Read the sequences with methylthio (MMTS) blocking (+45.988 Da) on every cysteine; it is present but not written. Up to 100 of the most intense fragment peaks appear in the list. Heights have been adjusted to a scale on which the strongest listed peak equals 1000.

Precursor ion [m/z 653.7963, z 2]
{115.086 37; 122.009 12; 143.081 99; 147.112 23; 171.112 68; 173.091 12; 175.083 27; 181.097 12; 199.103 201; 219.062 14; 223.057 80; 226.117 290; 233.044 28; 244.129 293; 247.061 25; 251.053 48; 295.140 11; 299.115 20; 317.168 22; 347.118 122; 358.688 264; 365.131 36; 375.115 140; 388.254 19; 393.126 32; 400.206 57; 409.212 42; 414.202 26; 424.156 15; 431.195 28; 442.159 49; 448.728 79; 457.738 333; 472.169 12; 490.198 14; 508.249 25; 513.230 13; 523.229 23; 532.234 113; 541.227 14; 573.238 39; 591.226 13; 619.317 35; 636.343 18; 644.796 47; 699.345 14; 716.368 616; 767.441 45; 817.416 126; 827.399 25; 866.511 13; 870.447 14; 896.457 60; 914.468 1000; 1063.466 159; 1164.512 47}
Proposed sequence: AATCPTPSTQAGR
Est. probability: 99%
Chemical formula: C51H87N17O19S2; Calculated monoisotopic mass: 1305.5806 Da; Explained intensity: 81%; Cleavages seen: 6 of 12; Cleavage: one end was not made by the enzyme
Explained peaks:
m/z 619.317: y6
m/z 716.368: y7 +P
m/z 358.688: y7++
m/z 817.416: y8 +T
m/z 409.212: y8++
m/z 914.468: y9 +P
m/z 457.738: y9++
m/z 1063.466: y10 +C
m/z 532.234: y10++
m/z 1164.512: y11 +T
m/z 143.081: b2 +AA
m/z 244.129: b3 +T
m/z 393.126: b4 +C
m/z 591.226: b6 +PT
m/z 699.345: y7-NH3
m/z 400.206: y8-H2O++
m/z 896.457: y9-H2O
m/z 448.728: y9-H2O++
m/z 523.229: y10-H2O++
m/z 226.117: b3-H2O
m/z 375.115: b4-H2O
m/z 472.169: b5-H2O
m/z 115.086: a2
m/z 365.131: a4
m/z 644.796: precursor-H2O++
m/z 173.091: AT internal
m/z 223.057: TC-CO internal
m/z 251.053: TC internal

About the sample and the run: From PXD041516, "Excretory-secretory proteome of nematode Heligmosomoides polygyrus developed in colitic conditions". The biological material was derived from Heligmosomoides polygyrus bakeri. The proteins had been digested by trypsin. Data acquired on LTQ Orbitrap Elite.